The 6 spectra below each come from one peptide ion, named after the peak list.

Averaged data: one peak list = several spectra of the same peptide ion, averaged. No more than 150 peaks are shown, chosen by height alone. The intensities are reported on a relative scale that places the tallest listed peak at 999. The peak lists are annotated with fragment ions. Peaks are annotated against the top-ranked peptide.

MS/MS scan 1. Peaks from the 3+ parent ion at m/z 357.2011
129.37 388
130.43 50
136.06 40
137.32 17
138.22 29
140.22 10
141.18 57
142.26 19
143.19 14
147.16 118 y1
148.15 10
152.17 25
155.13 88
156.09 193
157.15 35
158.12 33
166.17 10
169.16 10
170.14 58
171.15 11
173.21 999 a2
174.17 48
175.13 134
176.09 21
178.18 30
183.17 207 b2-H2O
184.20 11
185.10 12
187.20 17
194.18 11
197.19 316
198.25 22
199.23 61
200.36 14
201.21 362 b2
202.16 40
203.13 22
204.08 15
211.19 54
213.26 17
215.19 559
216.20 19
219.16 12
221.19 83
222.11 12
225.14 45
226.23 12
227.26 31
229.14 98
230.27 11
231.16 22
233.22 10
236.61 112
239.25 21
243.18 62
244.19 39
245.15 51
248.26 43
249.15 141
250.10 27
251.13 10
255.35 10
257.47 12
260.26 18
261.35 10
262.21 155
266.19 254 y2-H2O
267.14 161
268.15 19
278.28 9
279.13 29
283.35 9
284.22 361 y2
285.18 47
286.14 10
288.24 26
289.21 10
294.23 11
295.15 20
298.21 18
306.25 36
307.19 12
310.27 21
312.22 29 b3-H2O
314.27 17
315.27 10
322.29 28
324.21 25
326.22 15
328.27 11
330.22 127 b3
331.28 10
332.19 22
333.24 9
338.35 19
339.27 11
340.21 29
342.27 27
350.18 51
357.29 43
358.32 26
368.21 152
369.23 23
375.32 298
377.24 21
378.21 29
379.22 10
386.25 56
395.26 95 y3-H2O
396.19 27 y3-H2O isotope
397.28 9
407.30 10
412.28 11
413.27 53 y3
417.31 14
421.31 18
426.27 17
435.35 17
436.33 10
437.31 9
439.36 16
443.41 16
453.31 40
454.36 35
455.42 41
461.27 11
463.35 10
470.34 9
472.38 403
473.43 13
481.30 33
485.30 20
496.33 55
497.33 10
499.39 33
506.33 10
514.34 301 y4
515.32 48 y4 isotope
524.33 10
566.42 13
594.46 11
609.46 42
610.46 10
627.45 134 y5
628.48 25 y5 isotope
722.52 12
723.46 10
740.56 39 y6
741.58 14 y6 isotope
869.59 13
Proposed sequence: TVELITEHK
Confidence: firm
Formula: C47H80N12O16; Residues the ladder does not order: T1-V2

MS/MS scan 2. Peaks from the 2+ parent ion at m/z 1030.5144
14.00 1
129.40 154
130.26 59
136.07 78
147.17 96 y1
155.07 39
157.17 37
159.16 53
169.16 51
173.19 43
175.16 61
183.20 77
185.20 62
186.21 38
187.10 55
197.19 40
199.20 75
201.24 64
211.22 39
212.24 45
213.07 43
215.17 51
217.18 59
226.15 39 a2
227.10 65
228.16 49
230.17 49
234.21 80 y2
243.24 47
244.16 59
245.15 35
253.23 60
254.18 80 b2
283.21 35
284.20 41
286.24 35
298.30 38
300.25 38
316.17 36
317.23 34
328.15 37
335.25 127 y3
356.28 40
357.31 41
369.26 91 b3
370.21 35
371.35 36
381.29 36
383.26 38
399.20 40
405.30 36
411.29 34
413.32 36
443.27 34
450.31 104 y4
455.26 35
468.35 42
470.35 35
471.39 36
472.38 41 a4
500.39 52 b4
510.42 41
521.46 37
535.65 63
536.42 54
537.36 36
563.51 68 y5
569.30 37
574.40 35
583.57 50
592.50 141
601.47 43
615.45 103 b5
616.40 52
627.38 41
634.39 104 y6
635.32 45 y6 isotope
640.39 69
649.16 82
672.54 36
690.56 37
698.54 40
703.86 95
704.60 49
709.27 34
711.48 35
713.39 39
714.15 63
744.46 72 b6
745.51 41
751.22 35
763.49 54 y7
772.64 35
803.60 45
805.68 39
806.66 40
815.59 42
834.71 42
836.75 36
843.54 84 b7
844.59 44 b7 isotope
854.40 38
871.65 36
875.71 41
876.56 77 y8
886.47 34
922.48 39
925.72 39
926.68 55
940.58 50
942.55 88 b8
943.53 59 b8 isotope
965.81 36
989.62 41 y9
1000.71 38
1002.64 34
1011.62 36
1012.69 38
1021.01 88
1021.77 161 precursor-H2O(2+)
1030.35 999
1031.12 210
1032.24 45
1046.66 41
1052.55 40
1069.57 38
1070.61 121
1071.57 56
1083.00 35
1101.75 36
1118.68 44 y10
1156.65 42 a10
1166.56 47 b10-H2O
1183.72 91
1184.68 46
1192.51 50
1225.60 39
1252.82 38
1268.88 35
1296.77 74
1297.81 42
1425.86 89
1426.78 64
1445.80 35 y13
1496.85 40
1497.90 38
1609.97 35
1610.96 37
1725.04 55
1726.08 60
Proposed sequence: RPDMDEVVQ(deam)LLEALDTSK
Confidence: firm
Formula: C87H146N22O33S; Residues the ladder does not order: R1-P2

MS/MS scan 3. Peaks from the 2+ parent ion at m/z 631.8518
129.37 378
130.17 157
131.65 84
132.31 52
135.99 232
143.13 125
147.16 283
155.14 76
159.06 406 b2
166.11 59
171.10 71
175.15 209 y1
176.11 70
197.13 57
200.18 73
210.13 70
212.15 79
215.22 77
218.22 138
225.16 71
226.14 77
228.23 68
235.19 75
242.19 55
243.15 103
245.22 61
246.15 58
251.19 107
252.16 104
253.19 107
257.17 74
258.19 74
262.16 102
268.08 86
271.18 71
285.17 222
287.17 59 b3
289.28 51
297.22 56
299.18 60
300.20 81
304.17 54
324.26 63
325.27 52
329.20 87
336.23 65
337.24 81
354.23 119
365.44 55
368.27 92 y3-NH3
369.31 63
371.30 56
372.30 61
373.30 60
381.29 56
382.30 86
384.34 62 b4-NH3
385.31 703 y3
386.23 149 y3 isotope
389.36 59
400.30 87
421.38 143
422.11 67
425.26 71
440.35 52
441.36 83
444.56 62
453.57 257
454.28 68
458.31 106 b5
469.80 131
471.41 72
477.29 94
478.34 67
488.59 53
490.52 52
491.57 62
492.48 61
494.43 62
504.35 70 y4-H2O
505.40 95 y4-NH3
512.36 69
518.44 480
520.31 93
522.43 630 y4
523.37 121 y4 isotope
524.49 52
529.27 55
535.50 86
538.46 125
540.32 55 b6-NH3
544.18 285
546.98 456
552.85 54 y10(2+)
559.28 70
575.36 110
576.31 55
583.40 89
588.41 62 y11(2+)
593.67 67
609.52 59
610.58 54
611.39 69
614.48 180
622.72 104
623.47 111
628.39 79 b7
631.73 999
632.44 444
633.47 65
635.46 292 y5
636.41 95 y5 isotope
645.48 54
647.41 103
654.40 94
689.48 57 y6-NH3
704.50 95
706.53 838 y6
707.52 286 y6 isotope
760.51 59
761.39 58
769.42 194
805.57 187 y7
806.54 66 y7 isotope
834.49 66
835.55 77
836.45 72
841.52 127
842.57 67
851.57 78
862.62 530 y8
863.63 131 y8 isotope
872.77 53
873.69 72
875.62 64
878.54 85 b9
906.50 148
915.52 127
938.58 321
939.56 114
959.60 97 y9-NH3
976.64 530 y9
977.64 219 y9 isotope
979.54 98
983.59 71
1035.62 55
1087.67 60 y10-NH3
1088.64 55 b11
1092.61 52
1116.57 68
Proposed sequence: SAQNGVAIHPIR
Confidence: firm
Formula: C54H91N19O16; Residues the ladder does not order: P10-I11

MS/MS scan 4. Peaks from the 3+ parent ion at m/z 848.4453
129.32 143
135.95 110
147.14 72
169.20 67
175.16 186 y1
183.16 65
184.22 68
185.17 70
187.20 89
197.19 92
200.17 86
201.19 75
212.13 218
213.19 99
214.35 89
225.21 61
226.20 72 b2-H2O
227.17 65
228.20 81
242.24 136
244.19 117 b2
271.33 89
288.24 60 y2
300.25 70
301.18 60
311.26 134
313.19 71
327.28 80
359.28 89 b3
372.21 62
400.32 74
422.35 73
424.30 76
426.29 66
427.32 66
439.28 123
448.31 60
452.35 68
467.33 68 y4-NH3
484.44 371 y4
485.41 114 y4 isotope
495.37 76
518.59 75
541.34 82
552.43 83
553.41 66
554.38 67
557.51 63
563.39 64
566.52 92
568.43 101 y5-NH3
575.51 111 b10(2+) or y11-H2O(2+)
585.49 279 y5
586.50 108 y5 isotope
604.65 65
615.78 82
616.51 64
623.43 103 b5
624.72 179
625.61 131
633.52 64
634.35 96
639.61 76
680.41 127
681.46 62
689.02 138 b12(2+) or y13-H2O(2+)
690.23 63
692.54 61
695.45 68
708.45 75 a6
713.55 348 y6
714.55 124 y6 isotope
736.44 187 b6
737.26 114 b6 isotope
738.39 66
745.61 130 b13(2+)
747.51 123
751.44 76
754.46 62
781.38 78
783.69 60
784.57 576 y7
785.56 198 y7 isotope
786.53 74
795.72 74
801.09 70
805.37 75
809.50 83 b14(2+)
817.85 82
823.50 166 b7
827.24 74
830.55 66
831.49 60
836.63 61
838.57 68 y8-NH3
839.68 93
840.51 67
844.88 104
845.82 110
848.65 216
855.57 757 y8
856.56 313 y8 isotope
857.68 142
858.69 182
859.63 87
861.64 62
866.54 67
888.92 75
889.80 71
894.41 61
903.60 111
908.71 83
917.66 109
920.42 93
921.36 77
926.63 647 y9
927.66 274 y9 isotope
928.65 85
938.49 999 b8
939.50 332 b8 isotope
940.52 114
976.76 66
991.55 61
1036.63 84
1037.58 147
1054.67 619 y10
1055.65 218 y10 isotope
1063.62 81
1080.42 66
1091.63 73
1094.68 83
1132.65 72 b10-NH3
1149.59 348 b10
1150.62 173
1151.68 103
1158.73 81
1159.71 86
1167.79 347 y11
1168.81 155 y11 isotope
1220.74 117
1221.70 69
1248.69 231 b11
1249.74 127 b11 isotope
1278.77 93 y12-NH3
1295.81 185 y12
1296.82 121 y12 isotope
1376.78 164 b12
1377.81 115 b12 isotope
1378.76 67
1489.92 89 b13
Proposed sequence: SRDYTLSDPNVQLQAAAQTPVLR
Confidence: firm
Formula: C109H179N33O37; Residues the ladder does not order: S1-R2, Y4-T5, P9-N10, P20-V21

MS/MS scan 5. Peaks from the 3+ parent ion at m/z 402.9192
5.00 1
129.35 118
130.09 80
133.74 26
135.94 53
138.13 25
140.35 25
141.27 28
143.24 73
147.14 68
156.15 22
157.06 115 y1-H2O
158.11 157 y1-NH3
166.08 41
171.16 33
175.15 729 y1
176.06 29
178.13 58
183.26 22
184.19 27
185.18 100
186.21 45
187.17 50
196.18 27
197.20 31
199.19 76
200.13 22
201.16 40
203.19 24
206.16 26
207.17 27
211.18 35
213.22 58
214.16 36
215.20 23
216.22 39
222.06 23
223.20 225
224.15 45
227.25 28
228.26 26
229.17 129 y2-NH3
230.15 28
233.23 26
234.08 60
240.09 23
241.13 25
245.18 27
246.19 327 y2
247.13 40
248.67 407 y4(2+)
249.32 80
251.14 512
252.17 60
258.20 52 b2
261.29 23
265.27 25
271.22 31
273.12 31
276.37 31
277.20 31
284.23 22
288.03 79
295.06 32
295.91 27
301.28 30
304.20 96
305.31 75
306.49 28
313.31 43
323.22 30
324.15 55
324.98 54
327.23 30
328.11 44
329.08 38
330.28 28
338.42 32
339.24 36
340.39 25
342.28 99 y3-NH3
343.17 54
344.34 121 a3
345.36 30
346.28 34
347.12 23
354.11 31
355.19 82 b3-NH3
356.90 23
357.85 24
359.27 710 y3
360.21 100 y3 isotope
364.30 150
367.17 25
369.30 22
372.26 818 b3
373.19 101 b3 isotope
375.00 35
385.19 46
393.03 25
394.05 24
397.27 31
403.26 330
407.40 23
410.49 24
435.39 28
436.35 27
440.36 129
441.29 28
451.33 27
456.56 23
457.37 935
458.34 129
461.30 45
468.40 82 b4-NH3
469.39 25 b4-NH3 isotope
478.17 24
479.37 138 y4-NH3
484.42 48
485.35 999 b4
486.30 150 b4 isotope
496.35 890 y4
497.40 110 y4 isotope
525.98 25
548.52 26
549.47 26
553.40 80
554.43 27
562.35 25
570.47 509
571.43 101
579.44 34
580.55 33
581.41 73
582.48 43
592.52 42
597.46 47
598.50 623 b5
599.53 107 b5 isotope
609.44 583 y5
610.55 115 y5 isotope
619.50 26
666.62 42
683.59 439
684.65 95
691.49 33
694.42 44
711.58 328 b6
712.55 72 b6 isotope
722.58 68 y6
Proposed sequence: RTNLLLHLAR
Confidence: firm
Formula: C53H95N19O13; Residues the ladder does not order: R1-T2

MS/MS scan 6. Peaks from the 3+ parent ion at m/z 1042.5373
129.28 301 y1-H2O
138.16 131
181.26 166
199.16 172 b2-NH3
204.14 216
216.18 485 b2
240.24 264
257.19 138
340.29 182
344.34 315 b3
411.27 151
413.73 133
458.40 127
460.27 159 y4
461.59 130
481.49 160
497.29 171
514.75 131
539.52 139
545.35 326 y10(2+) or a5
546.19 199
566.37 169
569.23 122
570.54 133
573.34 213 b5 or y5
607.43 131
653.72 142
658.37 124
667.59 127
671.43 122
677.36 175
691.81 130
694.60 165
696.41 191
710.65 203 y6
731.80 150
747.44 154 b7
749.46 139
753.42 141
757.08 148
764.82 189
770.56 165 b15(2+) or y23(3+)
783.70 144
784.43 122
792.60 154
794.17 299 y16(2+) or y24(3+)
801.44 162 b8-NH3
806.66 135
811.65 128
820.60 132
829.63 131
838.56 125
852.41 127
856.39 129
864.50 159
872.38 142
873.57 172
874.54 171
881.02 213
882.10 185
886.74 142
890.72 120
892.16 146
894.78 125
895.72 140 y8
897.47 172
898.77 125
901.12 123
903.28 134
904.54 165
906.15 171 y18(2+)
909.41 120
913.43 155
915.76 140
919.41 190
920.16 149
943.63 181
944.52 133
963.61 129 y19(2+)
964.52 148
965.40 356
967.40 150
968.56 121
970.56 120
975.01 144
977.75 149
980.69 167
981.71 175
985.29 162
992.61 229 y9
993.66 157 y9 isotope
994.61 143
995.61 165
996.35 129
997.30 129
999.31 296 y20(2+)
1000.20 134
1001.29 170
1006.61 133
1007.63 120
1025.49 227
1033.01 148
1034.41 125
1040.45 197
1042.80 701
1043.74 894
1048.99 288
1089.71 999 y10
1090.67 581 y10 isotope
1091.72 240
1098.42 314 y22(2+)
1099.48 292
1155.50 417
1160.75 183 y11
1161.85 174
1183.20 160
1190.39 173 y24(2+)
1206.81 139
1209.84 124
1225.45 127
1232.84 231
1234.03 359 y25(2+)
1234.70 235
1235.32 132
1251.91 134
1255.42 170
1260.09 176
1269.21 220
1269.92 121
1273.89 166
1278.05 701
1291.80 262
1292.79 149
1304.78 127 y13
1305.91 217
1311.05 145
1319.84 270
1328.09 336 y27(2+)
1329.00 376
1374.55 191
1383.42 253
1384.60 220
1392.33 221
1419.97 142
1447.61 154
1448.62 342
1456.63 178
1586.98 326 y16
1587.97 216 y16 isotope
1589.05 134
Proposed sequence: SQQQTSSALVVADHSPANGSAPPANHLTLVK
Confidence: firm
Formula: C133H217N41O46; Residues the ladder does not order: S1-Q2, T5-S6, A8-L9, H14-S15, P16-N18, G19-S20, A24-N25, H26-L27, T28-K31

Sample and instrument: Derived from Zea mays. Tandem mass spectra were obtained by HCD. Fragment masses are of low resolution, good to about 0.5 m/z.